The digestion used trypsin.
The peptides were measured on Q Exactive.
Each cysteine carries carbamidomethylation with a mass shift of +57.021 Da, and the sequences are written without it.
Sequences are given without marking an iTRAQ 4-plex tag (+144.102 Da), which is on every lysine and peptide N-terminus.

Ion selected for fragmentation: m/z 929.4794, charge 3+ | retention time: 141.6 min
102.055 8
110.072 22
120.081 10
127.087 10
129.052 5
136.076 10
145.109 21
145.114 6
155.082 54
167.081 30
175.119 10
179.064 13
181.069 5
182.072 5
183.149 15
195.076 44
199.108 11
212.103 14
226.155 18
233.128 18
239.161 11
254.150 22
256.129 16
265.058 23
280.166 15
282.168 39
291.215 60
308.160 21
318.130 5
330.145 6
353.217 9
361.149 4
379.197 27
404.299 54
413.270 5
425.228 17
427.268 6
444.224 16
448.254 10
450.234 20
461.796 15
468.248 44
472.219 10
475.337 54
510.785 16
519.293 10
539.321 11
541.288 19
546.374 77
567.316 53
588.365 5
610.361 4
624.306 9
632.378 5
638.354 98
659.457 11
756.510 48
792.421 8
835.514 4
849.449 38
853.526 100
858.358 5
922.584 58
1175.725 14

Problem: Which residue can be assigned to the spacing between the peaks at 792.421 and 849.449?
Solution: Difference 57.028, in line with glycine (G) (residue mass 57.021).

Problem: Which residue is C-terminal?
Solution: It is lysine (K).

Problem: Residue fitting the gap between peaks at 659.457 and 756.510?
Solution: Here the gap is 97.053, a match for proline (P) with its residue mass of 97.053.

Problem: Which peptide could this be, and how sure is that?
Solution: HWVAPGGPYSSETPGVPS(ph)PIAALK
Chance of being right: 99%
Close rivals: none

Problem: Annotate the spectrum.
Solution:
- b4, 638.354
- y4, 546.374
- y1, 291.215
- y8-H3PO4, 922.584
- y3, 475.337
- PG internal, 155.082
- y2, 404.299
- b3, 567.316
- y6, 756.510
- b2, 468.248
- b1, 282.168
- b7, 849.449
- PS(ph) internal, 265.058
- PGV internal, 254.150
- H immonium, 110.072
- intact tag, 145.109
- b2-H2O, 450.234
- b7^2, 425.228
- TPG internal, 256.129
- y8^2, 510.785
- y8-H3PO4^2, 461.796
- y11-H3PO4, 1175.725
- PGG internal, 212.103
- TP internal, 199.108
- y5, 659.457
- a3, 539.321
- Y immonium, 136.076
- PGGPY internal, 472.219
- PG-CO internal, 127.087
- PIAA internal, 353.217
- E immonium, 102.055
- b6, 792.421
- SET internal, 318.130
- y7-H3PO4^2, 413.270
- y11-H3PO4^2, 588.365
- a4, 610.361

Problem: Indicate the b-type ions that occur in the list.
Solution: b1, b2, b3, b4, b6 and b7.